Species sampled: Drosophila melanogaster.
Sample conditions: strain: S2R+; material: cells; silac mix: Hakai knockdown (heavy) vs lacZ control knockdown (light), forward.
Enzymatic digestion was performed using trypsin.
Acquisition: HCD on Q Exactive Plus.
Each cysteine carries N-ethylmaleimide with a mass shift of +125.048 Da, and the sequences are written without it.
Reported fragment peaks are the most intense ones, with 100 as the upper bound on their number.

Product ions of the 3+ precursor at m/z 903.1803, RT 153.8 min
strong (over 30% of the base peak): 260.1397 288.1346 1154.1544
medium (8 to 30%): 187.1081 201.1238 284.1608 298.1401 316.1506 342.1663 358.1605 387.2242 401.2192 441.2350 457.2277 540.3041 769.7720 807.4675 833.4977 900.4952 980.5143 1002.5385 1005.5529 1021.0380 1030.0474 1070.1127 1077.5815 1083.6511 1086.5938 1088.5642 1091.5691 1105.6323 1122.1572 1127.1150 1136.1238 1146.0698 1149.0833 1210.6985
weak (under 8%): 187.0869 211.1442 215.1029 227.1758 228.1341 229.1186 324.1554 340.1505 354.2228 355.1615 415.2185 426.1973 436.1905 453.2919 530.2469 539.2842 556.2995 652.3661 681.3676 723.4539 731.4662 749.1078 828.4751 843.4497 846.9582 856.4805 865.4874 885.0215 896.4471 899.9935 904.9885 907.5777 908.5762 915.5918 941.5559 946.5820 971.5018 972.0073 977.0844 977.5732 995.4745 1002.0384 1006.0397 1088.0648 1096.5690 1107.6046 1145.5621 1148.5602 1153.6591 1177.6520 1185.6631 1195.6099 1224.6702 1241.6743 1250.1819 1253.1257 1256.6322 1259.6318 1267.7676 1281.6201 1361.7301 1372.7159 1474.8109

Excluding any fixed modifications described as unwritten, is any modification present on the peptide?
Yes, this peptide carries oxidation on M12 and a heavy SILAC label on K25.

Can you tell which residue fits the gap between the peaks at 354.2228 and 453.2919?
Gap: 99.0691 | Match: valine (V) | Residue mass: 99.0684

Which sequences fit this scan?
TWLPAGEALLQM(+15.99)IAIHLPSPVVAQK(+8.01) (confidence 0.99)

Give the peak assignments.
260.1397 is a2, 284.1608 is int SPV, 288.1346 is b2, 354.2228 is y3, 355.1615 is int PAGE, 401.2192 is b3, 426.1973 is int PAGEA, 453.2919 is y4, 539.2842 is int PAGEAL, 769.7720 is y22(3+), 807.4675 is y23(3+), 828.4751 is y15(2+), 833.4977 is y8, 885.0215 is y16(2+), 941.5559 is y17(2+), 946.5820 is y9, 977.0844 is y18(2+), 1070.1127 is y20(2+), 1083.6511 is y10, 1105.6323 is y21(2+), 1122.1572 is y22-CH4SO(2+), 1154.1544 is y22(2+), 1177.6520 is b22(2+), 1210.6985 is y23(2+), 1267.7676 is y12